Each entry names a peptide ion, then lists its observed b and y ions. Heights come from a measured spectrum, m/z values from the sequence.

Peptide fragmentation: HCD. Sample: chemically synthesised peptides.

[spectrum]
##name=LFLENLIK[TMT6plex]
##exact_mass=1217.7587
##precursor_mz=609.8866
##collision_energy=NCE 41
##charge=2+
MZ	Relative intensity	Ion
261.16	55	b2
374.24	4	b3
376.28	100	y1
489.36	92	y2
503.29	2	b4
602.44	22	y3
617.33	2	b5
716.49	31	y4
845.53	20	y5
958.61	7	y6

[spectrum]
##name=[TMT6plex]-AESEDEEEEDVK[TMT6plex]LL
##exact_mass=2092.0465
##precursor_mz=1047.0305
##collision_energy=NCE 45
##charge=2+
MZ	Relative intensity	Ion
301.21	92	b1
430.25	83	b2
517.28	38	b3
602.44	20	y3
646.32	28	b4
701.51	14	y4
761.35	100	b5
890.39	31	b6
1019.44	20	b7
1148.48	9	b8
1277.52	5	b9
1392.55	18	b10

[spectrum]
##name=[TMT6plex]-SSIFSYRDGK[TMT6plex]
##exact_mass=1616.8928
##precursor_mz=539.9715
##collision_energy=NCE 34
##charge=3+
MZ	Relative intensity	Ion
317.20	11	b1
352.72	10	y4^2+
376.28	22	y1
404.23	21	b2
433.30	80	y2
434.25	8	y5^2+
477.76	5	y6^2+
517.32	71	b3
535.80	41	b7^2+
548.32	100	y3
551.30	16	y7^2+
593.31	45	b8^2+
607.84	7	y8^2+
621.82	6	b9^2+
651.36	25	y9^2+
664.39	41	b4
751.42	40	b5

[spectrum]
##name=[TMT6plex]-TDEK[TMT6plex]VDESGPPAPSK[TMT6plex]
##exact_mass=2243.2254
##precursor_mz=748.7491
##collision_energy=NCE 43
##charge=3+
MZ	Relative intensity	Ion
280.68	11	y3^2+
331.22	6	b1
364.73	1	y5^2+
376.28	33	y1
413.26	7	y6^2+
446.24	31	b2
463.31	17	y2
466.78	9	b4^2+
516.31	6	b5^2+
560.36	100	y3
573.82	62	b6^2+
575.29	11	b3
631.40	18	y4
638.35	14	b7^2+
681.86	15	b8^2+
710.37	28	b9^2+
728.45	25	y5
758.90	14	b10^2+
807.42	2	b11^2+
825.50	15	y6
842.94	3	b12^2+
882.52	6	y7
932.55	4	b4
969.56	3	y8
1031.61	1	b5
1098.60	2	y9
1146.64	6	b6
1213.63	1	y10
1275.68	2	b7
1362.72	1	b8
1419.74	1	b9

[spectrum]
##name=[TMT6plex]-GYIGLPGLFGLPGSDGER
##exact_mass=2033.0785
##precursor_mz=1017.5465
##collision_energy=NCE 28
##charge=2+
MZ	Relative intensity	Ion
175.12	9	y1
287.19	5	b1
361.18	100	y3
450.26	12	b2
476.21	7	y4
563.24	3	y5
563.34	19	b3
620.36	17	b4
717.32	23	y7
733.44	63	b5
887.42	6	y9
1000.60	8	b8
1034.49	7	y10
1147.67	7	b9
1204.69	5	b10
1301.65	46	y13
1317.78	25	b11
1414.73	3	y14
1471.75	12	y15
1584.84	4	y16
1673.91	17	b15

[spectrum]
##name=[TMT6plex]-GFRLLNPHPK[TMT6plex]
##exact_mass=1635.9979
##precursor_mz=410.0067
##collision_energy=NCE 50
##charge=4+
MZ	Relative intensity	Ion
204.13	1	y3^3+
237.17	5	y2^2+
287.19	22	b1
295.68	100	b3^2+
352.23	16	b4^2+
376.28	88	y1
408.77	12	b5^2+
434.26	31	b2
465.79	17	b6^2+
473.33	46	y2
590.36	5	b3
703.45	5	b4
816.53	2	b5
930.57	2	b6

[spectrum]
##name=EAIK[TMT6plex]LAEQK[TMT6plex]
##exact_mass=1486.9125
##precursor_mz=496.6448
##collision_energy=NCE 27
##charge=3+
MZ	Relative intensity	Ion
201.09	17	b2
252.67	5	y2^2+
314.17	8	b3
336.22	31	b4^2+
376.28	45	y1
392.76	14	b5^2+
409.25	3	y5^2+
428.28	9	b6^2+
492.80	5	b7^2+
504.33	62	y2
587.88	30	y6^2+
633.38	100	y3
644.42	6	y7^2+
671.43	22	b4
704.41	45	y4
784.51	5	b5
817.50	12	y5
855.55	6	b6
984.59	3	b7